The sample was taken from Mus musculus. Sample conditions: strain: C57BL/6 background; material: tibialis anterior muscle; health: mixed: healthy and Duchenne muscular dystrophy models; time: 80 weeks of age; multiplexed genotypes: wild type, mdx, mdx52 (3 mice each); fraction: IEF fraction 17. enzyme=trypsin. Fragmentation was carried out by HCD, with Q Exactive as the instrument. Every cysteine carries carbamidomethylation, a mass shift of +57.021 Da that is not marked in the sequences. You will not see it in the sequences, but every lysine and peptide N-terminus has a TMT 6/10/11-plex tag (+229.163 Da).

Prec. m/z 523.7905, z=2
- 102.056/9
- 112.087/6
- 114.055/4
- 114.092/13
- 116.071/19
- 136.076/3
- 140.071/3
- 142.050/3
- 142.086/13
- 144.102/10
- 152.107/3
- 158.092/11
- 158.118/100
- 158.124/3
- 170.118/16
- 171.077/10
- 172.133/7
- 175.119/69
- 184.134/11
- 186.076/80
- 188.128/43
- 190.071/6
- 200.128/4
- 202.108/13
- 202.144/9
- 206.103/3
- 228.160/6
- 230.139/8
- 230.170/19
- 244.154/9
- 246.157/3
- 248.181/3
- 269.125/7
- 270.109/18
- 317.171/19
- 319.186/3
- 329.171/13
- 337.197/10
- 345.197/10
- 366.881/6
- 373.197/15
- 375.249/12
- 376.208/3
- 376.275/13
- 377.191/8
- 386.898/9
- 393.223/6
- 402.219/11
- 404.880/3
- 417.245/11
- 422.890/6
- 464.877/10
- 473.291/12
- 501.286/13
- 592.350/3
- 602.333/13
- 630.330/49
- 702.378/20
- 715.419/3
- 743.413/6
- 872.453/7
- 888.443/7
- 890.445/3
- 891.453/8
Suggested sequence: DGVEIER (firm, 98%)
Modifications: only the fixed ones
Formula: C41[13C]4H76N11[15N]O16
Error: +5.5 ppm
Intensity explained: 32%
Bonds covered: 6 of 6
Observed mass: 1045.566 Da
Fragment annotation: 102.056: imm. E, 112.087: imm. R-NH3, 158.092: y1-NH3, 175.119: y1, 230.170: whole tag, 345.197: b1, 402.219: b2, 417.245: y3, 473.291: a3, 501.286: b3, 602.333: a4, 630.330: b4, 702.378: y6, 715.419: a5, 743.413: b5, 872.453: b6